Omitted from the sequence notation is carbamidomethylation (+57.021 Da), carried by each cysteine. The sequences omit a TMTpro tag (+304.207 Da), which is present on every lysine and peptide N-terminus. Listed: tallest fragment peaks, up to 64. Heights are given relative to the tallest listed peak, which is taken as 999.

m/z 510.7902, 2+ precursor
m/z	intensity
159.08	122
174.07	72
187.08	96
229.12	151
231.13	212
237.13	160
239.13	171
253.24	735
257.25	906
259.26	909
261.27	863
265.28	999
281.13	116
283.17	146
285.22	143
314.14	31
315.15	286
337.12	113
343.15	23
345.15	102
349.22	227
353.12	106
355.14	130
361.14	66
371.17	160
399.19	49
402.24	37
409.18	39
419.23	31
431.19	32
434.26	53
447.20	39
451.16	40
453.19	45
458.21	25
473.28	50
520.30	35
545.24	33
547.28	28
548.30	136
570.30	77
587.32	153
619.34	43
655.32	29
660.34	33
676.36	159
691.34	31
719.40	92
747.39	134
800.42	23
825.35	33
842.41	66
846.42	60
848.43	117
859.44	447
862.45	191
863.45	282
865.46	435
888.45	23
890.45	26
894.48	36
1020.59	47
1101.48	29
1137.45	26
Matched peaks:
| m/z | ion |
|---|---|
| 402.24 | y4+ |
| 473.28 | y5+ |
| 587.32 | y6+ |
| 434.26 | b1+ |
| 548.30 | b2+ |
| 619.34 | b3+ |
| 676.36 | b4+ |
| 747.39 | b5+ |
| 570.30 | y6-NH3+ |
| 520.30 | a2+ |
| 719.40 | a5+ |
Ranked matches:
1) ENAGAVR (high)
Calculated monoisotopic mass: 1019.5684 Da
Intensity explained: 9%
Bond coverage: 5 of 6
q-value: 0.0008
Neutral mass: 1019.566 Da
Residues the ladder does not order: V6-R7

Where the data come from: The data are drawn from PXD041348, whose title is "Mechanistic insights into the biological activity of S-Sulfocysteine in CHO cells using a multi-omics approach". Sampled organism(s): Cricetulus griseus. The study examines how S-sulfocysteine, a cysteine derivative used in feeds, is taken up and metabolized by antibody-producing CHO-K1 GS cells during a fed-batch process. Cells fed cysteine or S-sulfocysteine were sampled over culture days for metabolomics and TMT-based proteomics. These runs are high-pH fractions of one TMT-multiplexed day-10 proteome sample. Conditions of this sample: run type: fraction series; strain: CHO-K1 GS; material: cells; extract: tryptic peptides, high pH reversed-phase fraction; fraction: fraction 1. Proteolytic enzyme: trypsin. MS/MS acquired on timsTOF Pro.